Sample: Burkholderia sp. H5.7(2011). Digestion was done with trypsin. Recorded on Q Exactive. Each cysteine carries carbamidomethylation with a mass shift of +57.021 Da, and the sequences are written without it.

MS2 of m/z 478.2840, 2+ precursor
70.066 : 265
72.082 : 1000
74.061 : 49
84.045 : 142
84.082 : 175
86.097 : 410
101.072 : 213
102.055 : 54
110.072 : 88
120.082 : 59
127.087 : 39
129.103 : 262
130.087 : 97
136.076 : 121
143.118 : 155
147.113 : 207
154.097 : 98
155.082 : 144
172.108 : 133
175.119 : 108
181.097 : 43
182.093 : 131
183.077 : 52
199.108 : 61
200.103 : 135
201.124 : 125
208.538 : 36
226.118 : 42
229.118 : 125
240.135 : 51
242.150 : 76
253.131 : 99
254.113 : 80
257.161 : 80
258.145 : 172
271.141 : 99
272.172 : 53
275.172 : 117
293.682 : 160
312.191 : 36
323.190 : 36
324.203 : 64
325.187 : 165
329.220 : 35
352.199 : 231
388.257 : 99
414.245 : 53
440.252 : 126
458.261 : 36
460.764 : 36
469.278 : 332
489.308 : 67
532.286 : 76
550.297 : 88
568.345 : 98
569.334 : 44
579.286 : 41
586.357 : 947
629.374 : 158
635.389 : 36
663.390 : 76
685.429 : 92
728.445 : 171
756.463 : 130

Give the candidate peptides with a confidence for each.
* QAAVPTLQK | 99%

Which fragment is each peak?
y1+ = 147.113 | y2+ = 275.172 | y3+ = 388.257 | y4+ = 489.308 | y5+ = 586.357 | y5++ = 293.682 | y6+ = 685.429 | y7+ = 756.463 | b2+ = 200.103 | b3+ = 271.141 | y1-H2O+ = 129.103 | y1-NH3+ = 130.087 | y2-H2O+ = 257.161 | y2-NH3+ = 258.145 | y5-H2O+ = 568.345 | y5-NH3+ = 569.334 | b2-H2O+ = 182.093 | b2-NH3+ = 183.077 | b3-H2O+ = 253.131 | b3-NH3+ = 254.113 | b4-H2O+ = 352.199 | b6-H2O+ = 550.297 | b7-H2O+ = 663.390 | a1+ = 101.072 | a2+ = 172.108 | prec-H2O++ = 469.278 | internal PT-H2O = 181.097 | internal PT = 199.108 | internal LQ = 242.150 | internal PTL = 312.191 | internal PTLQ = 440.252 | imm P = 70.066 | imm V = 72.082 | imm T = 74.061 | imm Q-NH3 = 84.045 | imm K-NH3 = 84.082 | imm L/I = 86.097

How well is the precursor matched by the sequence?
The theoretical value, m/z 478.2822, yields a relative error of +3.8 ppm.

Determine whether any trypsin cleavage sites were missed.
No.

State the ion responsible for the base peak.
The identity of the m/z 72.082 peak is imm V: the immonium ion of valine.